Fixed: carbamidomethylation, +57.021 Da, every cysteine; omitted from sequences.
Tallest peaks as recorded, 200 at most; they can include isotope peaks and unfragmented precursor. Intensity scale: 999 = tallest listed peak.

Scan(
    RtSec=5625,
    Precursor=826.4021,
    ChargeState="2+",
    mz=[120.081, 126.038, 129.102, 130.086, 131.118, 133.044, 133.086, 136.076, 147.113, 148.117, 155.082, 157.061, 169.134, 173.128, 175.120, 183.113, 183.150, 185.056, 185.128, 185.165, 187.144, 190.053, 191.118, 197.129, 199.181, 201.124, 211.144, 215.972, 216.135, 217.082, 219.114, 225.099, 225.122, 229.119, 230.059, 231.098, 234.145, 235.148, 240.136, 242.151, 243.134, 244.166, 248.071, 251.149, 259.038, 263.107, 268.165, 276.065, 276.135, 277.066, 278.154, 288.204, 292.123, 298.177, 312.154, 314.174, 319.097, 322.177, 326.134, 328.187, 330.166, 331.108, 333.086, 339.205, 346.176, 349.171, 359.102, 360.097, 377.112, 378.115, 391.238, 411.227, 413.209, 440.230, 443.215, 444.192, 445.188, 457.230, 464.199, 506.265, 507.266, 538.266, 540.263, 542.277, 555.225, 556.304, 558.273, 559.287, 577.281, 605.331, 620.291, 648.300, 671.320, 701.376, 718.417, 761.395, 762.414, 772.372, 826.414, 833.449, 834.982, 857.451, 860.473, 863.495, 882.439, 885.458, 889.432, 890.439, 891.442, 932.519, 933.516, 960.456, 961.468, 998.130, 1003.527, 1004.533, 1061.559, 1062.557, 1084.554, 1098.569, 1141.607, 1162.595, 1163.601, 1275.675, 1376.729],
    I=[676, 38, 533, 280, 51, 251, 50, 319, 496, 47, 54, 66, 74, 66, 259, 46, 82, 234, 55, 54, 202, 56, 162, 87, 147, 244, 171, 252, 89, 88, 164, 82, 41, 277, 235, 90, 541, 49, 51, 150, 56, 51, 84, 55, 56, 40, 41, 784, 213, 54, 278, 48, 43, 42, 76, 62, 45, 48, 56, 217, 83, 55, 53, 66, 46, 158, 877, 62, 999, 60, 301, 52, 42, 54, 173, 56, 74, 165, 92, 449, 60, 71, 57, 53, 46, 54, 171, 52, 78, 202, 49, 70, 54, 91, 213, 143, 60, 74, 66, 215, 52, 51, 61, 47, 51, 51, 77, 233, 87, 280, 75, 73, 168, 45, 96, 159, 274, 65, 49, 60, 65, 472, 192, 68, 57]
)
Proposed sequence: CDTLTEVDLVDLMK, probability 0.99
Calculated monoisotopic mass: 1650.7845 Da | From protein: Carbonyl reductase [NADPH] 3 (Cbr3, Q8K354) | Protein positions: 160-173 | Organism: Mus musculus | Neutral mass: 1650.790 Da | Residues the ladder does not order: C1-D2
Ion assignments: y(1)-H2O 129.102 | y(1)-NH3 130.086 | a(1) 133.044 | y(1) 147.113 | y(1) 13C 148.117 | a(2) 248.071 | b(2) 276.065 | b(2) 13C 277.066 | y(2) 278.154 | int. DTL-H2O 312.154 | int. VDL 328.187 | int. DTL 330.166 | b(3)-H2O 359.102 | b(3) 377.112 | b(3) 13C 378.115 | y(3) 391.238 | int. DLVD 443.215 | int. EVDL 457.230 | y(4) 506.265 | y(4) 13C 507.266 | y(5) 605.331 | y(6) 718.417 | y(7) 833.449 | y(8) 932.519 | y(8) 13C 933.516 | y(9) 1061.559 | y(9) 13C 1062.557 | y(10) 1162.595 | y(10) 13C 1163.601 | y(11) 1275.675 | y(12) 1376.729

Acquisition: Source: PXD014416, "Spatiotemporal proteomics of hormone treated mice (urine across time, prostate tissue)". The sample analysed here came from Mus musculus. The sample: material: prostate; treatment: untreated; time: 8 weeks. Digestion was done with trypsin. The mass spectrometer used was Q Exactive, with HCD as the fragmentation method.